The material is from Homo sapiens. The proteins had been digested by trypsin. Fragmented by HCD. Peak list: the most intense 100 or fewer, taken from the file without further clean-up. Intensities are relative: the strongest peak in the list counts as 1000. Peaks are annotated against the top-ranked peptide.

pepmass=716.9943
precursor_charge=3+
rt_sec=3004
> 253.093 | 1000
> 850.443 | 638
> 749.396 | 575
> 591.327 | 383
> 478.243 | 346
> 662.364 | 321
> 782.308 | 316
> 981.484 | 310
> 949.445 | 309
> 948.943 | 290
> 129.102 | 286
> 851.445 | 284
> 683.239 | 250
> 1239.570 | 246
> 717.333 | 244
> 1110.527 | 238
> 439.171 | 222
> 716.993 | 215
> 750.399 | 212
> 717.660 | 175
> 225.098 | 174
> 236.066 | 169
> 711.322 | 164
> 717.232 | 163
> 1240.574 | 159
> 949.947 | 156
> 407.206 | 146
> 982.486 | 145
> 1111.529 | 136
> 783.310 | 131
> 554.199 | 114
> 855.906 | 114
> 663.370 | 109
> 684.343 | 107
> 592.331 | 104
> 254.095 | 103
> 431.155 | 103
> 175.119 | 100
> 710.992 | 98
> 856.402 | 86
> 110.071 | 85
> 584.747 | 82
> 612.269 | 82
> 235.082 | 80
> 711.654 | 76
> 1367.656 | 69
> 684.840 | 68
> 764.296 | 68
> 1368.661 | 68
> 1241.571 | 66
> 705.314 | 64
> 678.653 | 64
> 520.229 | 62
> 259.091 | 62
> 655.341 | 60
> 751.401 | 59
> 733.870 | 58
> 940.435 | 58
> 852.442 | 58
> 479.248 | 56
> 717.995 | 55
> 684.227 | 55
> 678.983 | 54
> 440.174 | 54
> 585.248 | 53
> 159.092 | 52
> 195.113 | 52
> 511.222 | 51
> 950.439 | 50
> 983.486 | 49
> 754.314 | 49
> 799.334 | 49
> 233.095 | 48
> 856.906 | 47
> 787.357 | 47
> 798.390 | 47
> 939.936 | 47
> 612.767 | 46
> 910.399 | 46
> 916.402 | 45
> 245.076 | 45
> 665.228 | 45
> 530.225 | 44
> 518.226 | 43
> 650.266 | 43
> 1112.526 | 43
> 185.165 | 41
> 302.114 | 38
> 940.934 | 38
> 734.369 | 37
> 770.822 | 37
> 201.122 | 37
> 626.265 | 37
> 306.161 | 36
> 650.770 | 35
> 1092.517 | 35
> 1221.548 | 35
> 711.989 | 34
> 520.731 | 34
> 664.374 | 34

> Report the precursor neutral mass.
2147.961 Da, the result of (m/z minus 1.00728) times 3.

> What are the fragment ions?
{"110.071": "imm(H)", "159.092": "imm(W)", "175.119": "y1", "225.098": "a2", "233.095": "internal-MT", "235.082": "b2-H2O", "245.076": "internal-DE", "253.093": "b2", "254.095": "b2 13C", "259.091": "internal-EE", "302.114": "internal-WD", "306.161": "y2", "407.206": "y3", "431.155": "internal-WDE", "439.171": "b3", "440.174": "b3 13C", "478.243": "y4", "479.248": "y4 13C", "511.222": "b8-H2O(2+)", "518.226": "internal-KEEM", "520.229": "b8(2+)", "520.731": "b8(2+) 13C", "530.225": "internal-WDEV", "554.199": "b4", "584.747": "b9(2+)", "585.248": "b9(2+) 13C", "591.327": "y5", "592.331": "y5 13C", "650.266": "b10(2+)", "650.770": "b10(2+) 13C", "662.364": "y6", "663.370": "y6 13C", "664.374": "y6 13C2", "665.228": "b5-H2O", "678.653": "y17(3+)", "678.983": "y17(3+) 13C", "683.239": "b5", "710.992": "p-H2O(3+)", "711.322": "p-NH3(3+)", "711.654": "p-NH3(3+) 13C", "711.989": "p-NH3(3+) 13C2", "716.993": "p(3+)", "717.333": "p(3+) 13C", "733.870": "y13(2+)", "734.369": "y13(2+) 13C", "749.396": "y7", "750.399": "y7 13C", "751.401": "y7 13C2", "754.314": "a6", "764.296": "b6-H2O", "770.822": "b13-H2O(2+)", "782.308": "b6", "783.310": "b6 13C", "798.390": "y14(2+)", "850.443": "y8", "851.445": "y8 13C", "852.442": "y8 13C2", "855.906": "y15(2+)", "856.402": "y15(2+) 13C", "856.906": "y15(2+) 13C2", "910.399": "b7", "939.936": "y16-H2O(2+)", "940.435": "y16-H2O(2+) 13C", "940.934": "y16-H2O(2+) 13C2", "948.943": "y16(2+)", "949.445": "y16(2+) 13C", "949.947": "y16(2+) 13C2", "981.484": "y9", "982.486": "y9 13C", "983.486": "y9 13C2", "1092.517": "y10-H2O", "1110.527": "y10", "1111.529": "y10 13C", "1112.526": "y10 13C2", "1221.548": "y11-H2O", "1239.570": "y11", "1240.574": "y11 13C", "1241.571": "y11 13C2", "1367.656": "y12", "1368.661": "y12 13C"}

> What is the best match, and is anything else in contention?
1. DHWDEVKEEMTSALATMR (prob. 99%)